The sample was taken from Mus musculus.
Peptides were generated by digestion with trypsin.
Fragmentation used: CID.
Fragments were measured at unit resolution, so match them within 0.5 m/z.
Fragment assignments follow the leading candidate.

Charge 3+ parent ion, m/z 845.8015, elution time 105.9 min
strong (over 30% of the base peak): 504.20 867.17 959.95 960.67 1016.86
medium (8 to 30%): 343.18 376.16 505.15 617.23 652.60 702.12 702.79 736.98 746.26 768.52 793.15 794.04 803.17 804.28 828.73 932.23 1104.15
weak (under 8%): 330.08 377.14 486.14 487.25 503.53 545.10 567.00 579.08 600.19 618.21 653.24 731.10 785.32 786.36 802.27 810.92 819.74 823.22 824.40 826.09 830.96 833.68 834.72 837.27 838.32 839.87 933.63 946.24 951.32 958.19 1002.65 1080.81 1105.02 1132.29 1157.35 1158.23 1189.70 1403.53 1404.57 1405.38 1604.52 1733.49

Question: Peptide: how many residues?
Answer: It contains 18 residues.

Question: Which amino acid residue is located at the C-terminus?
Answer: K (lysine).

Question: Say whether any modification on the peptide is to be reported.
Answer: Yes. Modification(s): a TMT 6/10/11-plex tag on the N-terminus and a TMT 6/10/11-plex tag on K18.

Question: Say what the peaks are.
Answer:
- 376.16: y1 +K(tmt)
- 504.20: y2 +Q
- 617.23: y3 +L
- 803.17: y4 +W
- 932.23: y5 +E
- 343.18: b1 +(tmt)-L
- 768.52: b6
- 1157.35: b9 +PYE
- 652.60: b10^2+ +F
- 1403.53: b11 +V
- 702.79: b11^2+
- 746.26: b12^2+ +S
- 802.27: b13^2+ +L
- 867.17: b14^2+ +E
- 959.95: b15^2+ +W
- 1016.86: b16^2+ +L
- 486.14: y2-18
- 487.25: y2-17
- 600.19: y3-17
- 785.32: y4-18
- 786.36: y4-17
- 736.98: b12-18^2+
- 793.15: b13-18^2+
- 839.87: prec-18^3+
- 377.14: y1 M+1
- 505.15: y2 M+1
- 618.21: y3 M+1
- 804.28: y4 M+1
- 1404.57: b11 M+1

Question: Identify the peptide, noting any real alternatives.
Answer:
- (tmt)-LPAGAEPYEFVSLEWLQK(tmt) (secure)

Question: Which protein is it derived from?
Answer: Ubiquitin carboxyl-terminal hydrolase 48 (Usp48, Q3V0C5), residues 478 to 495.

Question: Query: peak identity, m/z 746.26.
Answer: It is b12^2+ at m/z 746.26: the first 12 residues (LPAGAEPYEFVS), charge 2+.

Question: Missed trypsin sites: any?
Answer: The peptide contains none.

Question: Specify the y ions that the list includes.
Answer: y1, y2, y3, y4 and y5.